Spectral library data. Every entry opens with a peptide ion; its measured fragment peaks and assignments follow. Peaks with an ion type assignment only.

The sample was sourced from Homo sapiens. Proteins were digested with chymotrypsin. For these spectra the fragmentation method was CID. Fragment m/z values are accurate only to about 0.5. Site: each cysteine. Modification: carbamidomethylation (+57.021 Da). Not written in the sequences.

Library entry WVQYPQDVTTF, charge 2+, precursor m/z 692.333
• 267.12 → 8 [y2],
• 368.20 → 12 [y3],
• 414.24 → 14 [b3],
• 549.24 → 7 [a4],
• 577.34 → 52 [b4],
• 578.37 → 14 [b4+i],
• 582.43 → 7 [y5],
• 674.52 → 100 [b5],
• 683.39 → 52 [precursor-H2O(2+)],
• 802.37 → 14 [b6],
• 807.37 → 80 [y7],
• 808.38 → 22 [y7+i],
• 917.48 → 12 [b7],
• 970.45 → 21 [y8],
• 971.35 → 9 [y8+i],
• 1016.46 → 44 [b8],
• 1017.49 → 13 [b8+i],
• 1117.50 → 22 [b9],
• 1118.55 → 7 [b9+i],
• 1218.55 → 8 [b10]
Confidence in the match: 99%

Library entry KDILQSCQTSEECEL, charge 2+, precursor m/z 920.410
• 661.30 → 9 [y5-H2O],
• 679.36 → 100 [y5],
• 766.35 → 2 [y6],
• 845.67 → 3 [b7],
• 846.58 → 1 [b7+i],
• 854.96 → 3 [b14(2+)],
• 973.56 → 2 [b8],
• 1074.49 → 3 [b9],
• 1242.41 → 3 [y10],
• 1290.60 → 3 [b11],
• 1419.69 → 3 [b12]
Confidence in the match: 99%